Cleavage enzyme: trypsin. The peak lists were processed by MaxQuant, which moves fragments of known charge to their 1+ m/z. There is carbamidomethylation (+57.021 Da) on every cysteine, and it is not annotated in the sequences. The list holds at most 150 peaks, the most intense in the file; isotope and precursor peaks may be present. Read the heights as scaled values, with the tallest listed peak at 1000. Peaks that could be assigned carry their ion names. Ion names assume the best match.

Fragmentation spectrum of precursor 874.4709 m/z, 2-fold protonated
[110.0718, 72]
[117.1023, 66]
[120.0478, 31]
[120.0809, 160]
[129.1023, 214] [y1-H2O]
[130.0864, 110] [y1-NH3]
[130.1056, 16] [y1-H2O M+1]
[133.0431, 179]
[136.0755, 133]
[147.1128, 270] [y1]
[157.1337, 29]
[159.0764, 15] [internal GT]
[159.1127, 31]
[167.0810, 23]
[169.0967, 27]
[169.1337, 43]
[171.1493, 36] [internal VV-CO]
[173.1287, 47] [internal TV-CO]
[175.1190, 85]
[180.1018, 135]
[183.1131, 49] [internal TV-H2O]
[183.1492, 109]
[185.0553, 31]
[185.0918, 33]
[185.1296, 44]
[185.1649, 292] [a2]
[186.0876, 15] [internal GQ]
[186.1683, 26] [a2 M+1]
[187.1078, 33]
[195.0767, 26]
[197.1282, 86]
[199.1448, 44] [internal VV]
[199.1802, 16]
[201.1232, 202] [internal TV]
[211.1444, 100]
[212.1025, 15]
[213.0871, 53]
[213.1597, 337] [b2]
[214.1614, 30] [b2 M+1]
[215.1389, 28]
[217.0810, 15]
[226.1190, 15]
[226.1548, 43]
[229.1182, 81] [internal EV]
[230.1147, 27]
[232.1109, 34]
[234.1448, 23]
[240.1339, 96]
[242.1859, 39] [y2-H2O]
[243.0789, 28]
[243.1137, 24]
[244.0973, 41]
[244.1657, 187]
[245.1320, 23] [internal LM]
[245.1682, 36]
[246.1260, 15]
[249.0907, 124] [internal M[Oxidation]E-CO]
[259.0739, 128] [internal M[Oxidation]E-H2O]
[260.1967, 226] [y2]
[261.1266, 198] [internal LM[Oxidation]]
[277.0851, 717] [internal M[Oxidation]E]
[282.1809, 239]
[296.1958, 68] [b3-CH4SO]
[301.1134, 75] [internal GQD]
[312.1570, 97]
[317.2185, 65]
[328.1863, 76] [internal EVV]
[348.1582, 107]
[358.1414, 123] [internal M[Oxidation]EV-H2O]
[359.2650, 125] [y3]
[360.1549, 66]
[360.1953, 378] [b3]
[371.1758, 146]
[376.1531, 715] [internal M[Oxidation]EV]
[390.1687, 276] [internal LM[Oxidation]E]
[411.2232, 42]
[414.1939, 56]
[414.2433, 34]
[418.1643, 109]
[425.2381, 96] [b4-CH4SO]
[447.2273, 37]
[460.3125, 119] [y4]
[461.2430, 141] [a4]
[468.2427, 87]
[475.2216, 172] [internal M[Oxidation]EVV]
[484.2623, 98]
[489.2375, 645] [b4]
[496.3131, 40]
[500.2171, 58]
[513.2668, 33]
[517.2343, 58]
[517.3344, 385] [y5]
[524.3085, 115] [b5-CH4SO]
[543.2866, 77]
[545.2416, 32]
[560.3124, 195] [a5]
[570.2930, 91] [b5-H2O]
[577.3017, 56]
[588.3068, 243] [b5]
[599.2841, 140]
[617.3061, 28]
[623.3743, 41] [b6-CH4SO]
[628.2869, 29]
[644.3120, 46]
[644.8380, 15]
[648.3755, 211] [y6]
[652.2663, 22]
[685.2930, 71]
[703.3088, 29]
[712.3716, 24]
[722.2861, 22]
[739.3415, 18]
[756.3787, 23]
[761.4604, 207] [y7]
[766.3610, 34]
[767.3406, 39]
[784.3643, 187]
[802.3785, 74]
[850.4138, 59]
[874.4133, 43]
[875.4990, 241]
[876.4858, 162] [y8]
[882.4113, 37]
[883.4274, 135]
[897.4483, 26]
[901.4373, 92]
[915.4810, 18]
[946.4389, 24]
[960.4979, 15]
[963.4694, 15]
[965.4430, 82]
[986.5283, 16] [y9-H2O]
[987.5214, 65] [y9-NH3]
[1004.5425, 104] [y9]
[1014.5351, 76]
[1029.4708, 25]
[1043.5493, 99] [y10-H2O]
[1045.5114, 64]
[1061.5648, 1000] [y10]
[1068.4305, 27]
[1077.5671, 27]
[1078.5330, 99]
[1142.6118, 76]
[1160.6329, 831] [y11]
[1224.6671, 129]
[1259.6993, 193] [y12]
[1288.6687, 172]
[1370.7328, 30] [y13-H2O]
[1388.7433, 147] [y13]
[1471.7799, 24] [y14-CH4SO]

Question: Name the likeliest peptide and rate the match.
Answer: VLM[Oxidation]EVVGQDLMGTVLK
Probability: 99%

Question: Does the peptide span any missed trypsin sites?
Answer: No missed sites.

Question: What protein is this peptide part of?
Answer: leucine--tRNA ligase (SFRICE_013336, A0A2H1W166, Spodoptera frugiperda), residues 352 to 367; it is shared, with other genes numbering 1.